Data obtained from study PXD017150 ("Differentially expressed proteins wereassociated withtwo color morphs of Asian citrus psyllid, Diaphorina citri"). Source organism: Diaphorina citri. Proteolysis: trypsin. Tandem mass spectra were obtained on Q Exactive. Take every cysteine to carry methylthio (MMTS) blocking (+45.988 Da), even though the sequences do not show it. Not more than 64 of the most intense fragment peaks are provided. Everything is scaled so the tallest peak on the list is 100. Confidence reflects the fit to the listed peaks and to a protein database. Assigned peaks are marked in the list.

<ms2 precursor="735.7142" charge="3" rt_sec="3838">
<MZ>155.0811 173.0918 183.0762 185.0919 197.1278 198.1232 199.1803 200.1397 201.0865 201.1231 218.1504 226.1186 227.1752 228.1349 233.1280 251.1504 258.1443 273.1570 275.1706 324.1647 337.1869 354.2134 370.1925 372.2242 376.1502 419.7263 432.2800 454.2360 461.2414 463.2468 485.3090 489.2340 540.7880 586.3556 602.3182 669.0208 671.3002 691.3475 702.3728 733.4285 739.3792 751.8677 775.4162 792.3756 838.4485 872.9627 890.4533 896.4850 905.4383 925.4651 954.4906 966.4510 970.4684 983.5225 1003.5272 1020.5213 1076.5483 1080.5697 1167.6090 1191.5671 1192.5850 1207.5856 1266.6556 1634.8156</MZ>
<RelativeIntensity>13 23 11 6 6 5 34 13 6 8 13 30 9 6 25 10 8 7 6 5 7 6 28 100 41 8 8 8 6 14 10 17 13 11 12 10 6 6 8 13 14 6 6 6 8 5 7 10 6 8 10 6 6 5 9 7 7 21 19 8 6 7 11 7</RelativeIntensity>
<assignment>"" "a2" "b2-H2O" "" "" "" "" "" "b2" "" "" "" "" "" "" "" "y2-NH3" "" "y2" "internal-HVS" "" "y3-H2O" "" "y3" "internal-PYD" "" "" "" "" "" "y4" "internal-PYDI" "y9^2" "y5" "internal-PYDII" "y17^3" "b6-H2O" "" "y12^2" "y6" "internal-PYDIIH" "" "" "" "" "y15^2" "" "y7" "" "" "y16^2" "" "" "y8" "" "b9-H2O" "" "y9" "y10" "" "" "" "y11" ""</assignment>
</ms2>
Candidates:
1) EAPYDIIHVSPSYFTIPQK - very strong
PTMs: none; Mass error: +2.4 ppm; Matched intensity: 52%; Bond coverage: 14 of 18; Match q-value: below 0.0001; Observed mass: 2204.121 Da